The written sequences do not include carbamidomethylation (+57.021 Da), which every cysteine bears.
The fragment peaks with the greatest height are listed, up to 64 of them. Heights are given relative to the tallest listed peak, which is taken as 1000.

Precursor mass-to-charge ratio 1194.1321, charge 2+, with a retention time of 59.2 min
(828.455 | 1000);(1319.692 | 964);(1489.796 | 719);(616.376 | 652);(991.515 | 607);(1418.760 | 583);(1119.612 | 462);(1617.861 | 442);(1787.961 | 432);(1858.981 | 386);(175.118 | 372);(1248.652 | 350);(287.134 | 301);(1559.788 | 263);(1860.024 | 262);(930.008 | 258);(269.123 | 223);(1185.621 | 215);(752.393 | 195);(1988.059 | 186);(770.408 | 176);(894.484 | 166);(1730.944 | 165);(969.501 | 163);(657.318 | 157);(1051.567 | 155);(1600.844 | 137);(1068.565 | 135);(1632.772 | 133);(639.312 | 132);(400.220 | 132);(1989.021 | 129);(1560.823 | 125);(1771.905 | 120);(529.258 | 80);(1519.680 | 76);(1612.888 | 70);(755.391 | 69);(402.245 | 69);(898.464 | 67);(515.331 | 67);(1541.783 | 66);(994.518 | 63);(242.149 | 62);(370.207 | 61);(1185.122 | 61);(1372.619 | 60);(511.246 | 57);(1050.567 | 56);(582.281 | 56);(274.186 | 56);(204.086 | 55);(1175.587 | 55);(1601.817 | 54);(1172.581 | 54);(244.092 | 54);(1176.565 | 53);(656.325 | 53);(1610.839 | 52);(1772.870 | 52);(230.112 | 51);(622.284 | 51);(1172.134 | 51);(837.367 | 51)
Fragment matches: 175.118 = y1 +R; 274.186 = y2 +V; 402.245 = y4 +GA; 515.331 = y5 +L; 616.376 = y6 +T; 828.455 = y8 +PD; 991.515 = y9 +Y; 1119.612 = y10 +K; 1248.652 = y11 +E; 1319.692 = y12 +A; 1418.760 = y13 +V; 1489.796 = y14 +A; 1617.861 = y15 +Q; 1730.944 = y16 +L; 1787.961 = y17 +G; 894.484 = y17^2; 1858.981 = y18 +A; 930.008 = y18^2; 1988.059 = y19 +E; 994.518 = y19^2; 287.134 = b3 +GTQ; 400.220 = b4 +L; 529.258 = b5 +E; 657.318 = b7 +AG; 770.408 = b8 +L; 898.464 = b9 +Q; 969.501 = b10 +A; 1068.565 = b11 +V; 1559.788 = b15; 1771.905 = b17 +PD; 1600.844 = y15-17; 269.123 = b3-18; 511.246 = b5-18; 582.281 = b6-18; 639.312 = b7-18; 752.393 = b8-18; 1050.567 = b11-18; 1541.783 = b15-18; 1185.122 = precursor-18^2; 1185.621 = precursor-17^2; 230.112 = int(TQ); 242.149 = int(QL); 370.207 = int(AGLQ)
Best match: GTQLEAGLQAVAEKYPDTLGAVR
Assignment confidence: 99%
Modified residues: none
Chemical formula: C104H171N29O35
Error: +0.2 ppm
Matched intensity: 86%
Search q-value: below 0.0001
Stretches of unproven order: G1-Q3, P16-D17, G20-A21

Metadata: organism=Phaeodactylum tricornutum. The enzyme used for digestion was trypsin. The instrument used was Q Exactive Plus.